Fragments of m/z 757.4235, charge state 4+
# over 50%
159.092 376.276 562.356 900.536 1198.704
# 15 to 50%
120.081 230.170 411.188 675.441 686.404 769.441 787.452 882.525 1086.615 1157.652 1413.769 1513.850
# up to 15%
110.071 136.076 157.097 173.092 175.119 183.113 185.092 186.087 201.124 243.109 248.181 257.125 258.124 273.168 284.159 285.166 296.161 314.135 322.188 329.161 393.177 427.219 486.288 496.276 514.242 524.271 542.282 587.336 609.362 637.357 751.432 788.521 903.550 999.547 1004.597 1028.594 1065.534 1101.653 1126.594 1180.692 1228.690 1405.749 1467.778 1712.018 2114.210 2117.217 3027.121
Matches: {"(tmt)-AGQTVTIWAANAGVTASPPTDLIWK(tmt)": "99%"}
Calculated monoisotopic mass: 3025.6643 Da
Intensity explained: 85%
Bonds covered: 17 of 24
Protein's organism: Homo sapiens
Residues whose order the peaks leave open: A1-Q3, N11-A12, G13-S17
Peak identities:
y2	562.356
y8	1198.704
b7	900.536
y1	376.276
immonium W	159.092
b6	787.452
b6-18	769.441
b7-18	882.525
b8	1086.615
internal PPTD	411.188
intact tag	230.170
b12	1413.769
y3	675.441
b9	1157.652
precursor(2+)	1513.850
b5	686.404
y7	1101.653
internal PPTDL	524.271
b4	587.336
y4	788.521
internal GQ	186.087
internal WA	258.124
b3	486.288
internal GV	157.097
b10	1228.690
internal PPTDLI	637.357
internal WAA	329.161
y6	1004.597
y2-17(2+)	273.168
internal PTD	314.135
internal TV-18	183.113
y5	903.550
internal PPT	296.161
internal TV	201.124
internal PTDL	427.219
internal TA	173.092
internal SP	185.092
y8-18	1180.692
internal NAG	243.109
internal AAN	257.125

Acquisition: Organism of origin: Homo sapiens. The sample was digested using trypsin. MS/MS acquired on Q Exactive HF-X. Multiply charged fragments may be listed at their singly charged m/z, since the data were charge-deconvoluted.